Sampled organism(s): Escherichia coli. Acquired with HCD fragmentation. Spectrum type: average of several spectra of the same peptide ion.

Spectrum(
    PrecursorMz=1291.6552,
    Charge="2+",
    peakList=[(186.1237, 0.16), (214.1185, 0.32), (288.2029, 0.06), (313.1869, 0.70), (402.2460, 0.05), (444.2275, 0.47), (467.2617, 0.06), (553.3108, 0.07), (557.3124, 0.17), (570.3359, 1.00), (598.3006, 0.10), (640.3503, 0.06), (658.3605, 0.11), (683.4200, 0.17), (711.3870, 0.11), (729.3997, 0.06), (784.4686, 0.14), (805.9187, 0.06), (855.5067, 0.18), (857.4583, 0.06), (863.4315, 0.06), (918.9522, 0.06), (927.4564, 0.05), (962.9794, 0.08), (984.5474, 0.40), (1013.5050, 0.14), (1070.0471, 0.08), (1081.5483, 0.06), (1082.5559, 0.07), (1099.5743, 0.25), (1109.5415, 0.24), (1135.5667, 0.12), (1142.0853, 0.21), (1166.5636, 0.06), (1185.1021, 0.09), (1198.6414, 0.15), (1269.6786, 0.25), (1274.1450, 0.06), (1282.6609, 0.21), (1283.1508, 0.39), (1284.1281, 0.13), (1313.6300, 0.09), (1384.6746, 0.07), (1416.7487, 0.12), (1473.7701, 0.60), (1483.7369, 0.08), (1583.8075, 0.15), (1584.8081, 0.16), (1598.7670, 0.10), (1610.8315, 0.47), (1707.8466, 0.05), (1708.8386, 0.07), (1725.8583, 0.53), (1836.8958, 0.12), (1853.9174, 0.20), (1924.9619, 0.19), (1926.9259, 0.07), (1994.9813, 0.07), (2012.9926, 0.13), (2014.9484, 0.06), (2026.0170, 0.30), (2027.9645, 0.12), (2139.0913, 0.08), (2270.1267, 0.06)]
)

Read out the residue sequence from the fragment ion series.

The neutral mass calculated from the precursor m/z 1291.6552 and charge 2+ is 2581.296 Da.

y series | from C-terminus | start H2O + H+ (19.018):
y2 288.2029: +269.1851 = perhaps L/I + R (order unknown)
y3 402.2460: +114.0431 = N
y5 570.3359: +168.0899 = perhaps A + P (order unknown)
y6 683.4200: +113.0841 = L/I
y7 784.4686: +101.0486 = T
y8 855.5067: +71.0381 = A
y9 984.5474: +129.0407 = E
y10 1099.5743: +115.0269 = D
y11 1198.6414: +99.0671 = V
y12 1269.6786: +71.0372 = A
y13 1416.7487: +147.0701 = F
y14 1473.7701: +57.0214 = G
y15 1610.8315: +137.0614 = H
y16 1725.8583: +115.0268 = a mass that would fit D
y17 1853.9174: +128.0591 = Q
y18 1924.9619: +71.0445 = A
y19 2026.0170: +101.0551 = T
y20 2139.0913: +113.0743 = L/I
y21 2270.1267: +131.0354 = M
Subtract the last y ion from the whole peptide (MH+): 312.18 = an unread stretch

The b ions, taken from the N-terminus, build up from a proton (1.007):
b2 214.1185: +213.1112 = perhaps G + R, or N + V (order unknown)
b3 313.1869: +99.0684 = V
b4 444.2275: +131.0406 = M
b5 557.3124: +113.0849 = L/I
b6 658.3605: +101.0481 = T
b7 729.3997: +71.0392 = A
b8 857.4583: +128.0586 = Q
b10 1109.5415: +252.0832 = perhaps D + H (order unknown)
b11 1166.5636: +57.0221 = G
b12 1313.6300: +147.0664 = F
b13 1384.6746: +71.0446 = A
b14 1483.7369: +99.0623 = V
b15 1598.7670: +115.0301 = D
b 2012.9926: +414.2256 = an unread stretch

Partial sequence: (213.1112 Da)VMLTAQ(115.0268 Da)HGFAVDEATL(168.0899 Da)N(269.1851 Da). L stands for leucine or isoleucine, which have the same mass.

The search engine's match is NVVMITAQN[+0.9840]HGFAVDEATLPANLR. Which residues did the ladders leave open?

Gap 213.1112 -> NV (213.111)
Gap 115.0268 -> N[+0.9840] (115.027)
Gap 168.0899 -> PA (168.090)
Gap 269.1851 -> LR (269.185)
Its calculated mass is 2581.296 Da, and the precursor gives 2581.296.

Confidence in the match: almost certain, 99%
What each peak is:
| m/z | ion |
|---|---|
| 570.34 | y(5) |
| 313.19 | b(3) |
| 1473.77 | y(14) |
| 1725.86 | y(16) |
| 1610.83 | y(15) |
| 444.23 | b(4) |
| 984.55 | y(9) |
| 1283.15 | p-NH3 2+ |
| 214.12 | b(2) |
| 2026.02 | y(19) |
| 1099.57 | y(10) |
| 1269.68 | y(12) |
| 1109.54 | b(10) |
| 1282.66 | p-H2O 2+ |
| 1853.92 | y(17) |
| 1924.96 | y(18) |
| 855.51 | y(8) |
| 557.31 | b(5) |
| 683.42 | y(6) |
| 186.12 | a(2) |
| 1198.64 | y(11) |
| 1013.51 | y(19) 2+ |
| 784.47 | y(7) |
| 2012.99 | b(19) |
| 1135.57 | y(21) 2+ |
| 1416.75 | y(13) |
| 1836.90 | y(17)-NH3 |
| 658.36 | b(6) |
| 711.39 | b(7)-H2O |
| 1598.77 | b(15) |
| 1185.10 | y(22) 2+ |
| 1313.63 | b(12) |
| 2139.09 | y(20) |
| 1070.05 | y(20) 2+ |
| 1483.74 | b(14) |
| 962.98 | y(18) 2+ |
| 553.31 | y(5)-NH3 |
| 1082.56 | y(10)-NH3 |
| 1994.98 | b(19)-H2O |
| 1384.67 | b(13) |
| 1708.84 | y(16)-NH3 |
| 1081.55 | a(10) |
| 1166.56 | b(11) |
| 2270.13 | y(21) |
| 918.95 | y(17)-NH3 2+ |
| 805.92 | y(15) 2+ |
| 640.35 | b(6)-H2O |
| 729.40 | b(7) |
| 288.20 | y(2) |
| 857.46 | b(8) |
| 863.43 | y(16) 2+ |
| 402.25 | y(3) |
| 1707.85 | y(16)-H2O |
| 927.46 | y(17) 2+ |